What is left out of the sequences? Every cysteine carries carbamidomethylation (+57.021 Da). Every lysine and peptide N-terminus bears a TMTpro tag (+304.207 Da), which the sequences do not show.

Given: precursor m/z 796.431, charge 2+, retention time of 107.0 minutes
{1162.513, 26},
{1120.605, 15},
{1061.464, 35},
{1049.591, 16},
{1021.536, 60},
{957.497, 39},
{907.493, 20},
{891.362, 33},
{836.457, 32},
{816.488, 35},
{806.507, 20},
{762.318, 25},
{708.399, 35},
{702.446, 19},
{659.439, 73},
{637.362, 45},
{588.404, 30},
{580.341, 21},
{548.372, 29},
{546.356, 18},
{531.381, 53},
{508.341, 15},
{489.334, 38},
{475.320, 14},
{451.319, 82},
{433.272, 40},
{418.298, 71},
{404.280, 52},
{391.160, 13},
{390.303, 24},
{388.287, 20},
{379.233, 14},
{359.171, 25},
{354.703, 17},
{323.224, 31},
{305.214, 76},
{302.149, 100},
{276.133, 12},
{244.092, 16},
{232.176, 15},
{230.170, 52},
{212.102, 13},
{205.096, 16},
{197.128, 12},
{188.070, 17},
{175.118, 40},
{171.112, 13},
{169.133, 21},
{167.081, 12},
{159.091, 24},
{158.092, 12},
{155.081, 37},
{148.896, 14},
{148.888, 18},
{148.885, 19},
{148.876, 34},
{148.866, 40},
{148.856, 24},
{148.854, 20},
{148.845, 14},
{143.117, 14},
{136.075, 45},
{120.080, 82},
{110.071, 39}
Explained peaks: 302.149 [y2] | 120.080 [imm. F] | 305.214 [whole tag] | 1021.536 [b7] | 637.362 [b3] | 433.272 [b1] | 708.399 [b4] | 836.457 [b5] | 359.171 [y3] | 159.091 [imm. W] | 580.341 [b2] | 907.493 [b6] | 205.096 [y1] | 1120.605 [b8] | 276.133 [internal-FGA]
Top candidate: QFGAQANVIGPW, very strong, 99%
Mods: only the fixed ones
Theoretical neutral mass: 1590.8479 Da
Matched intensity: 30%
Bond coverage: 11 of 11
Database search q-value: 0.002
Organism: Mus musculus
Observed mass: 1590.847 Da
Order taken from the database: none

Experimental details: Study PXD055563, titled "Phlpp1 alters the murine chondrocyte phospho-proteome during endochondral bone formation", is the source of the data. The sample material stems from Mus musculus. Conditions of this sample: material: chondrocytes; extract: total protein (unenriched); fraction: 09. Protease for the digest: trypsin. MS used: Orbitrap Fusion Lumos.